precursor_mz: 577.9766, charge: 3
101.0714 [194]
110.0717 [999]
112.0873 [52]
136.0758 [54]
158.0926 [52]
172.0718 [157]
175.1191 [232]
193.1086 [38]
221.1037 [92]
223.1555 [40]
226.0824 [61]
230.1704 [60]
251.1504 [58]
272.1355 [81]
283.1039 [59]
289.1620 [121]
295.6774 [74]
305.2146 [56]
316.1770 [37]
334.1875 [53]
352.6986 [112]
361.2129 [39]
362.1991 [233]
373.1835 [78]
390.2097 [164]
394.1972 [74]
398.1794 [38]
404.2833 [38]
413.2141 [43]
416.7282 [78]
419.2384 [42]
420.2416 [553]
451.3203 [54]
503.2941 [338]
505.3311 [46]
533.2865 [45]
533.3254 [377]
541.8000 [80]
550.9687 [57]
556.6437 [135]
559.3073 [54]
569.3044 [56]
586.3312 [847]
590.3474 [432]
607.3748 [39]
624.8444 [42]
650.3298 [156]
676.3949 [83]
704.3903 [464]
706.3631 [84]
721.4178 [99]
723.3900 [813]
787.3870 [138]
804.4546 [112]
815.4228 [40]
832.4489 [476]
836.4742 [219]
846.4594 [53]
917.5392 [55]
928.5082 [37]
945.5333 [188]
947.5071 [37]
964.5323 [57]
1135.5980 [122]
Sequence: [TMTpro]-DIGNQLHM[Oxidation]LTNR
Estimated probability: 99%
Chemical formula: C66[13C]7H123N21[15N]2O23S
Calculated monoisotopic mass: 1730.9058 Da
Matched intensity: 85%
Bond coverage: 11 of 11
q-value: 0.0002
Organism: Homo sapiens
Measured neutral mass: 1730.908 Da
Fragment matches: 175.1191 y1 | 289.1620 y2 | 390.2097 y3 | 503.2941 y4 | 650.3298 y5 | 787.3870 y6 | 394.1972 y6++ | 420.2416 b1 | 533.3254 b2 | 590.3474 b3 | 704.3903 b4 | 832.4489 b5 | 945.5333 b6 | 541.8000 b7++ | 158.0926 y1-NH3 | 272.1355 y2-NH3 | 373.1835 y3-NH3 | 586.3312 y5-CH4SO | 723.3900 y6-CH4SO | 362.1991 y6-CH4SO++ | 836.4742 y7-CH4SO | 964.5323 y8-CH4SO | 1135.5980 y10-CH4SO | 815.4228 b5-NH3 | 928.5082 b6-NH3 | 533.2865 b7-NH3++ | 505.3311 a2 | 676.3949 a4 | 804.4546 a5 | 917.5392 a6 | 556.6437 parent-CH4SO+++ | 172.0718 GN internal | 223.1555 LH-CO internal | 251.1504 LH internal | 413.2141 IGNQ internal | 101.0714 imm Q | 110.0717 imm H | 112.0873 imm R-NH3 | 305.2146 intact tag

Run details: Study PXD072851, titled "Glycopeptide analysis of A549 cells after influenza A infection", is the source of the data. Recorded for this sample: organism: Homo sapiens; influenza A virus; strain: A549; material: cells; fraction: F14. The protein sample was treated with trypsin for digestion. Peptide fragmentation: HCD.